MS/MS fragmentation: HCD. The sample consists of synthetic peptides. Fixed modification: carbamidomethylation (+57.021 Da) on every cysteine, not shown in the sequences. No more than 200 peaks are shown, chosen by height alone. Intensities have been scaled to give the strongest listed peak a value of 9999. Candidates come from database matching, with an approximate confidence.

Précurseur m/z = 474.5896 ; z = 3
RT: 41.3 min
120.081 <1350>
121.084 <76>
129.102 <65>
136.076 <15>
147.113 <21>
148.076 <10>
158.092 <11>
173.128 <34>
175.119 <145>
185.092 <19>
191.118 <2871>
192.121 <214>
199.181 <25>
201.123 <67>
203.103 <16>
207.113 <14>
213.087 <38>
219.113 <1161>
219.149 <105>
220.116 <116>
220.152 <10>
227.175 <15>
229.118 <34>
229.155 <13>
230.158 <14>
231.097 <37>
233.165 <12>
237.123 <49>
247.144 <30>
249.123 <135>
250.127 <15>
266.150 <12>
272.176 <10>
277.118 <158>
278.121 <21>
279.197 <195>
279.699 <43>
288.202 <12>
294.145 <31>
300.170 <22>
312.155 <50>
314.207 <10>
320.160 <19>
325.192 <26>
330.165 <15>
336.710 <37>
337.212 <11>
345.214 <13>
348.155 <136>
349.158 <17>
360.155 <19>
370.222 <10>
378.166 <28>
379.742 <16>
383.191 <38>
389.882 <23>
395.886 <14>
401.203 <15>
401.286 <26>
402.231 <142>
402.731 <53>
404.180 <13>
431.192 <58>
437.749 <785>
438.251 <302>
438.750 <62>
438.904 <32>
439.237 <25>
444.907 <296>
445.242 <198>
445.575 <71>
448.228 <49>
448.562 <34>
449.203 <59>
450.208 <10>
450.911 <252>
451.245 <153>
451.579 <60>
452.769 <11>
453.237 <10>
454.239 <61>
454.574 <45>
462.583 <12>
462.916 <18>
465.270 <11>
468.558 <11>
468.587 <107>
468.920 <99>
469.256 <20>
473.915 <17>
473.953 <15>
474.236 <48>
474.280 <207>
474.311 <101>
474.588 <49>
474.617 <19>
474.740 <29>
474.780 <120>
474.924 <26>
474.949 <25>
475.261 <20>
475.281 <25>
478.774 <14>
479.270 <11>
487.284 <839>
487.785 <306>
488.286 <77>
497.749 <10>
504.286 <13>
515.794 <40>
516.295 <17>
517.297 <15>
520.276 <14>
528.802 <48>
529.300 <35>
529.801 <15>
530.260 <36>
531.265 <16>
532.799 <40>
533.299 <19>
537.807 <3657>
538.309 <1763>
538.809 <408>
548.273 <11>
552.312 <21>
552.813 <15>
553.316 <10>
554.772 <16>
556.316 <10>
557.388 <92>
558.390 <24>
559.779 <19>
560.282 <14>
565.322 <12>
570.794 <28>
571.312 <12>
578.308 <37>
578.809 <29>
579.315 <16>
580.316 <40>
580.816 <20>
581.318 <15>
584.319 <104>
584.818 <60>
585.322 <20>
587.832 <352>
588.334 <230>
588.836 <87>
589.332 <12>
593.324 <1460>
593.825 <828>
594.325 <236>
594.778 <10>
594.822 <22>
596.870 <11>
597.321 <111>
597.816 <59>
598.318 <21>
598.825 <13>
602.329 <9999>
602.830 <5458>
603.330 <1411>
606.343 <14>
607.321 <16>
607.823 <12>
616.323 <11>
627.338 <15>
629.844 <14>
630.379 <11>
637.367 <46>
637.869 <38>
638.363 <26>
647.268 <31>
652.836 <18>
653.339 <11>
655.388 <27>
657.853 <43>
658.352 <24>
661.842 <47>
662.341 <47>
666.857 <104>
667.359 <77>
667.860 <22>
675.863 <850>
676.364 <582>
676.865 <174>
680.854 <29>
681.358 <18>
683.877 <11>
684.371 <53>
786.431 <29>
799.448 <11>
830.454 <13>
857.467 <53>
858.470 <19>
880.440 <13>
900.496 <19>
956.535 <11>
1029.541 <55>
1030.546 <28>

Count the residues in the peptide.
12 amino acid residues.

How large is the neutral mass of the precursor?
1420.747 Da, which is the difference m/z − 1.00728 multiplied by 3.

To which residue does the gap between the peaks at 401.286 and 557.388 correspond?
Between the peaks lies a gap of 156.102, matching arginine (R), for which the residue mass is 156.101.

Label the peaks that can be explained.
120.081	immonium F
121.084	immonium F 13C
158.092	y1-NH3
173.128	internal TV-CO
175.119	y1
191.118	a2
192.121	a2 13C
199.181	internal LL-CO
201.123	internal TV
203.103	internal ET-CO
213.087	internal ET-H2O
219.113	b2
220.116	b2 13C
227.175	internal LL
231.097	internal ET
249.123	internal FE-CO
250.127	internal FE-CO 13C
277.118	internal FE
278.121	internal FE 13C
279.197	y4(2+)
279.699	y4(2+) 13C
288.202	y2
312.155	internal ETV-H2O
320.160	a3
330.165	internal ETV
336.710	y5(2+)
337.212	y5(2+) 13C
348.155	b3
349.158	b3 13C
360.155	internal FET-H2O
378.166	internal FET
401.203	internal ETVA
401.286	y3
402.231	y6(2+)
402.731	y6(2+) 13C
431.192	b4-H2O
437.749	y7(2+)
438.251	y7(2+) 13C
438.750	y7(2+) 13C2
449.203	b4
450.208	b4 13C
450.911	y11(3+)
451.245	y11(3+) 13C
451.579	y11(3+) 13C2
468.587	parent-H2O(3+)
468.920	parent-H2O(3+) 13C
469.256	parent-H2O(3+) 13C2
474.588	parent(3+)
478.774	y8-NH3(2+)
487.284	y8(2+)
487.785	y8(2+) 13C
488.286	y8(2+) 13C2
520.276	a5
528.802	y9-H2O(2+)
529.300	y9-H2O(2+) 13C
529.801	y9-H2O(2+) 13C2
530.260	b5-H2O
531.265	b5-H2O 13C
537.807	y9(2+)
538.309	y9(2+) 13C
538.809	y9(2+) 13C2
548.273	b5
557.388	y4
558.390	y4 13C
593.324	y10-H2O(2+)
593.825	y10-H2O(2+) 13C
594.325	y10-H2O(2+) 13C2
594.822	y10-H2O(2+) 13C3
602.329	y10(2+)
602.830	y10(2+) 13C
603.330	y10(2+) 13C2
655.388	y5-NH3
666.857	y11-H2O(2+)
667.359	y11-H2O(2+) 13C
667.860	y11-H2O(2+) 13C2
675.863	y11(2+)
676.364	y11(2+) 13C
676.865	y11(2+) 13C2
786.431	y6-NH3
857.467	y7-NH3
858.470	y7-NH3 13C
956.535	y8-NH3

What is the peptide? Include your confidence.
AFETVAMDRLLR (prob. 99%)